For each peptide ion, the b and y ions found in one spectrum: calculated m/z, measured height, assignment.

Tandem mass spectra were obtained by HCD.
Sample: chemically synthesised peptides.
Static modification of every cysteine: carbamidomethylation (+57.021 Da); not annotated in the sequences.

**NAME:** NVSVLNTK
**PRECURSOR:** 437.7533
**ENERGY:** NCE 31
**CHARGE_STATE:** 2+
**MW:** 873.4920
ProductMz;INTENSITY;ion
760.46;3;y7
661.39;100;y6
574.36;12;y5
475.29;22;y4
362.20;16;y3
301.15;2;b3
248.16;9;y2
214.12;22;b2
147.11;9;y1

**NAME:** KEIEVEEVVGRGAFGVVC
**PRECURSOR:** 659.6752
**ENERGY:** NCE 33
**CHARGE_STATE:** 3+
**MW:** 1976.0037
ProductMz;INTENSITY;ion
1699.90;1;b16
1600.83;1;b15
1543.81;1;b14
1396.74;1;b13
1268.68;1;b11
1112.58;1;b10
1055.56;1;b9
1021.52;1;y10
956.49;2;b8
922.46;2;y9
899.99;1;b17^2+
857.43;2;b7
850.45;10;b16^2+
800.92;18;b15^2+
772.41;3;b14^2+
728.38;2;b6
698.88;4;b13^2+
663.36;1;b12^2+
652.31;1;y6
634.85;1;b11^2+
599.34;4;b5
528.28;1;b9^2+
500.27;3;b4
434.21;1;y4
377.19;1;y3
371.23;4;b3
364.69;1;b6^2+
278.12;31;y2
258.14;3;b2
179.05;100;y1

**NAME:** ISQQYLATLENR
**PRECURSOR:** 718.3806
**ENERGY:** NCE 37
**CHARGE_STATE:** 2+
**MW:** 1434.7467
ProductMz;INTENSITY;ion
1322.67;9;y11
1235.64;5;y10
1107.58;35;y9
979.52;74;y8
816.46;82;y7
733.39;1;b6
703.37;100;y6
632.34;54;y5
620.30;4;b5
531.29;24;y4
457.24;7;b4
418.20;18;y3
352.19;1;y6^2+
329.18;7;b3
289.16;55;y2
201.12;9;b2
175.12;23;y1

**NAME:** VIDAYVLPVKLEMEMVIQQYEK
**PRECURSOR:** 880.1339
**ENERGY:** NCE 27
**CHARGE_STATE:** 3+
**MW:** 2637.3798
ProductMz;INTENSITY;ion
1427.65;10;y11
1340.78;10;b12
1298.61;18;y10
1213.62;100;y20^2+
1167.57;20;y9
1156.11;17;y19^2+
1120.59;52;y18^2+
1039.06;61;y17^2+
1038.53;30;y8
989.52;82;y16^2+
932.98;71;y15^2+
907.49;51;y7
834.92;12;y13^2+
808.42;83;y6
800.94;16;b14^2+
774.44;10;b7
736.42;10;b13^2+
695.34;53;y5
670.89;8;b12^2+
661.36;48;b6
567.28;15;y4
562.29;47;b5
439.22;19;y3
399.22;42;b4
328.19;59;b3
276.16;15;y2
213.16;49;b2
147.11;23;y1

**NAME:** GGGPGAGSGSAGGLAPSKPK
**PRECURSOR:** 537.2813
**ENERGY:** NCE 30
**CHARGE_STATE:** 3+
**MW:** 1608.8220
ProductMz;INTENSITY;ion
983.45;3;b14
925.55;4;y10
870.37;15;b13
854.51;15;y9
797.49;5;y8
756.33;9;b11
748.40;5;y18^2+
719.89;12;y17^2+
671.36;27;y16^2+
642.85;16;y15^2+
627.38;40;y6
607.33;60;y14^2+
578.82;7;y13^2+
556.35;100;y5
535.30;10;y12^2+
506.79;2;y11^2+
463.28;2;y10^2+
459.29;5;y4
454.20;2;b7
427.76;6;y9^2+
399.25;3;y8^2+
397.18;17;b6
372.26;3;y3
326.15;8;b5
314.19;14;y6^2+
278.68;34;y5^2+
269.12;6;b4
244.17;15;y2
172.07;2;b3
147.11;8;y1
115.05;4;b2

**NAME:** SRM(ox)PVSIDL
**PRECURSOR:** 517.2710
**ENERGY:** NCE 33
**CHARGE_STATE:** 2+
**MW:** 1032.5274
ProductMz;INTENSITY;ion
902.44;44;b8
787.41;53;b7
674.33;79;b6
643.37;1;y6
587.30;62;b5
488.23;2;b4
451.72;2;b8^2+
447.24;1;y4
394.21;2;b7^2+
391.18;25;b3
360.21;2;y3
337.67;23;b6^2+
294.15;6;b5^2+
247.13;100;y2
244.62;1;b4^2+
244.14;8;b2
132.10;53;y1